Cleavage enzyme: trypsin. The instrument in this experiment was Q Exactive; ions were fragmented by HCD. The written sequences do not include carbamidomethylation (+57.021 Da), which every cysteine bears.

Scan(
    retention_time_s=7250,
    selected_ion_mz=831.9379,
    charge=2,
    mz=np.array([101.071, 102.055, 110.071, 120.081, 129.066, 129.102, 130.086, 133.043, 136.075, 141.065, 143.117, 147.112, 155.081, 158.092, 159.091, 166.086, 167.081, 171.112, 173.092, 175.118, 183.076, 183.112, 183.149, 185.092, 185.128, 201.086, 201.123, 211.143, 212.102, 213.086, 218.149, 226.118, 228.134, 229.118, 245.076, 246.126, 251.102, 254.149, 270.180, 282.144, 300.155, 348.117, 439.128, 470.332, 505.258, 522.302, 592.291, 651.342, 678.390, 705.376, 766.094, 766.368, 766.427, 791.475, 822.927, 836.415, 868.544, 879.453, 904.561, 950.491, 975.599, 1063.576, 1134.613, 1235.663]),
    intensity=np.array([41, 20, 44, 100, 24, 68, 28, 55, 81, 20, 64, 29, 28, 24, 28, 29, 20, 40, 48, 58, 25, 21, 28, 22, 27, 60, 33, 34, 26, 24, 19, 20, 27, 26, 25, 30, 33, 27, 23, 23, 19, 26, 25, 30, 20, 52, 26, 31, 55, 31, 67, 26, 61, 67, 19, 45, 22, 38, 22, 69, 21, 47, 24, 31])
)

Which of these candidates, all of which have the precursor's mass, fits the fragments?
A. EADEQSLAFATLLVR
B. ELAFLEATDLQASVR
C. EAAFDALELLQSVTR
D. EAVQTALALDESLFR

D fits best. b and y ions that find a matching peak: 2 for A, 1 for B, 2 for C and 11 for D.

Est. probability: 0.99
Peak identities: 101.07 imm. Q, 102.06 a1, 120.08 imm. F, 158.09 y1-NH3, 173.09 a2, 175.12 y1, 183.08 b2-H2O, 201.09 b2, 282.14 b3-H2O, 300.16 b3, 522.30 y4, 651.34 y5, 766.37 y6, 822.93 prec-H2O++, 879.45 y7, 950.49 y8, 1063.58 y9, 1134.61 y10, 1235.66 y11